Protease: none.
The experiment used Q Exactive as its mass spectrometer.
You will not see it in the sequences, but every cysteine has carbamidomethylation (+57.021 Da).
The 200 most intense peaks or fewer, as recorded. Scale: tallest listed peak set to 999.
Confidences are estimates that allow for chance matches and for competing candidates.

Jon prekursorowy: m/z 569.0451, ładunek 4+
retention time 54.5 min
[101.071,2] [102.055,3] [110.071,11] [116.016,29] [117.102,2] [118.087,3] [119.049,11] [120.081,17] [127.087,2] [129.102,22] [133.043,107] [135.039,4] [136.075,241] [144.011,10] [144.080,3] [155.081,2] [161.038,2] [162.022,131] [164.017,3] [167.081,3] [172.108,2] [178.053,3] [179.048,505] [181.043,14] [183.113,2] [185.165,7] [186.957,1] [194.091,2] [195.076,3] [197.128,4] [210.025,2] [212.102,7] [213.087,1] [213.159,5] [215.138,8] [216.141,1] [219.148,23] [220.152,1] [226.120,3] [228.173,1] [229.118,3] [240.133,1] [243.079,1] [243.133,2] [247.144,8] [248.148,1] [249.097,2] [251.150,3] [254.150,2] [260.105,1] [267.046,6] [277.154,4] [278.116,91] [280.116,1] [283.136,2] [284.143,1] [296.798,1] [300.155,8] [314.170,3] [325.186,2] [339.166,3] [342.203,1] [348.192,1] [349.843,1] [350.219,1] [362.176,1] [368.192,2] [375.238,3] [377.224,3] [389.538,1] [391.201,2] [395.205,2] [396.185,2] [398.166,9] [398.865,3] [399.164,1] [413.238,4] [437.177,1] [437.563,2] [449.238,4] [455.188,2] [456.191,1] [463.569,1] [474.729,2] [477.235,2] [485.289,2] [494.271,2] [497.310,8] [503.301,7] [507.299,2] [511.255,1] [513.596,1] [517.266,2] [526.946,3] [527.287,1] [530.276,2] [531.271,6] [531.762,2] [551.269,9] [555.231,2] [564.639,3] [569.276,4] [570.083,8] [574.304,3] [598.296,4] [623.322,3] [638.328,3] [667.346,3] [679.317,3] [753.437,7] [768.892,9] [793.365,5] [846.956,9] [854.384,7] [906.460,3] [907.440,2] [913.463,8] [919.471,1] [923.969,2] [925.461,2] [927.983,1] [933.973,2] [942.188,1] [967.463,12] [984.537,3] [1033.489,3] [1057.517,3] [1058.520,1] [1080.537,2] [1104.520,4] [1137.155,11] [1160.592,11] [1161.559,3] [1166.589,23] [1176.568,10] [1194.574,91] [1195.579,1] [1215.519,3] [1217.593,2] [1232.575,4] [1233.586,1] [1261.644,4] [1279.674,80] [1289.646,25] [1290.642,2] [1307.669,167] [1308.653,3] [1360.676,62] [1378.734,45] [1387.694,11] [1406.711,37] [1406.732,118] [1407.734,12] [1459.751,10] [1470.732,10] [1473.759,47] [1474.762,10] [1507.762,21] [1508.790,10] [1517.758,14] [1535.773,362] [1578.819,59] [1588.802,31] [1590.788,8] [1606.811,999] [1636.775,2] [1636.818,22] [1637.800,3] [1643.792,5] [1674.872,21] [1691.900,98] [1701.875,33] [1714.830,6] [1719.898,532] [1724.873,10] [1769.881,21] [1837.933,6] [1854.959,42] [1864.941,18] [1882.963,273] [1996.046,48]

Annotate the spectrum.
179.05 is y1 | 278.12 is y2 | 391.20 is y3 | 667.35 is y5 | 247.14 is b2 | 375.24 is b3 | 503.30 is b4 | 753.44 is b6 | 377.22 is b6²⁺ | 913.46 is b7 | 1057.52 is b9 | 1194.57 is b10 | 398.87 is b10³⁺ | 1307.67 is b11 | 1406.73 is b12 | 1535.77 is b13 | 1606.81 is b14 | 1719.90 is b15 | 1882.96 is b16 | 1996.05 is b17 | 161.04 is y1-H2O | 260.11 is y2-H2O | 485.29 is b4-H2O | 623.32 is b5-NH3 | 477.24 is b8-NH3²⁺ | 1176.57 is b10-H2O | 1289.65 is b11-H2O | 1517.76 is b13-H2O | 1588.80 is b14-H2O | 1701.88 is b15-H2O | 1864.94 is b16-H2O | 219.15 is a2 | 1166.59 is a10 | 1279.67 is a11 | 1378.73 is a12 | 1507.76 is a13 | 1578.82 is a14 | 1691.90 is a15 | 1854.96 is a16 | 185.17 is internal LV-CO | 213.16 is internal LV | 228.17 is internal VK | 229.12 is internal VE | 251.15 is internal HL | 277.15 is internal LY | 300.16 is internal VEA | 314.17 is internal EAL | 342.20 is internal LVE | 348.19 is internal ALY | 350.22 is internal HLV | 395.21 is internal GSHL | 413.24 is internal LVEA | 507.30 is internal KQHL | 101.07 is imm. Q | 102.06 is imm. E | 110.07 is imm. H | 120.08 is imm. F | 133.04 is imm. C(cam) | 136.08 is imm. Y | 220.15 is a2 13C | 248.15 is b2 13C | 1058.52 is b9 13C | 1195.58 is b10 13C | 1290.64 is b11-H2O 13C | 1308.65 is b11 13C | 1407.73 is b12 13C | 1508.79 is a13 13C

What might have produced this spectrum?
FVKQHLCGSHLVEALYLVC (confidence 99%)

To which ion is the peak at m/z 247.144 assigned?
The ion at m/z 247.144 is b2, corresponding to the first 2 residues (FV), charge 1+.